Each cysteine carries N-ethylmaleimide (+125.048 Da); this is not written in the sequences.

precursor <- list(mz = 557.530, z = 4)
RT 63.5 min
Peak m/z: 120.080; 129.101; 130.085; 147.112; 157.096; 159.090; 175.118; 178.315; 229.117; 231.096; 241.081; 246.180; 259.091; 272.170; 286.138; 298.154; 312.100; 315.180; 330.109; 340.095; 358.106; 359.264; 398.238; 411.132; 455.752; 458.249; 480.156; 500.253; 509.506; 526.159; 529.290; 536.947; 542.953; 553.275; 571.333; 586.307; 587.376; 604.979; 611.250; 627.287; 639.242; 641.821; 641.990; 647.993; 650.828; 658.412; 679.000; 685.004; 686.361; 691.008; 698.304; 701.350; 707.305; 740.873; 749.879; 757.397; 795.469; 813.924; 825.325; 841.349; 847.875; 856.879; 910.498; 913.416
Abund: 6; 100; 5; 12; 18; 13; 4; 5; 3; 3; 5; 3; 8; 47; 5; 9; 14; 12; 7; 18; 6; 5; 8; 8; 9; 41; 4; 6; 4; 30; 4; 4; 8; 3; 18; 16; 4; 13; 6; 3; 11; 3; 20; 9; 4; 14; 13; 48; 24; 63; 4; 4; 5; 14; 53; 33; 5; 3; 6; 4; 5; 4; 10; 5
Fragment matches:
* 147.112 = y1 +K
* 246.180 = y2 +V
* 359.264 = y3 +L
* 587.376 = y5 +ID
* 658.412 = y6 +A
* 795.469 = y7 +H
* 398.238 = y7 2+
* 910.498 = y8 +N[Deamidated]
* 455.752 = y8 2+
* 529.290 = y9 2+ +F
* 586.307 = y11 2+ +GG
* 650.828 = y12 2+ +E
* 701.350 = y13 2+ +T
* 749.879 = y14 2+ +P
* 500.253 = y14 3+
* 813.924 = y15 2+ +K
* 542.953 = y15 3+
* 604.979 = y16 3+ +W
* 647.993 = y17 3+ +E
* 691.008 = y18 3+ +E
* 157.096 = b2 +GV
* 286.138 = b3 +E
* 130.085 = y1-NH3
* 641.821 = y12-H2O 2+
* 740.873 = y14-H2O 2+
* 129.101 = a2
* 553.275 = parent-NH3 4+
* 229.117 = int. VE
* 231.096 = int. TE
* 241.081 = int. EE-H2O
* 259.091 = int. EE
* 315.180 = int. WK
* 120.080 = imm F
* 159.090 = imm W
ID: GVEEWKPTEGGFN[Deamidated]HAIDLVK
Posterior probability: 0.99
Not ruled out: none close
Modifications: deamidation on N13; Chemical formula: C101H151N25O32; Calculated monoisotopic mass: 2226.0957 Da; Intensity explained: 52%; Backbone bonds with an ion: 16 of 19; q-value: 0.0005; Stretches of unproven order: G1-V2, I16-D17

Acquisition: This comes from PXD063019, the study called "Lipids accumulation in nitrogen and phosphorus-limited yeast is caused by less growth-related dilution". Species listed for the study: Yarrowia lipolytica and Rhodotorula toruloides. Conditions of this sample: strain: IFO0880; material: cells; method: label-free data-dependent acquisition, Orbitrap Fusion Lumos. Peptides were generated by digestion with trypsin. Spectra were acquired by HCD fragmentation.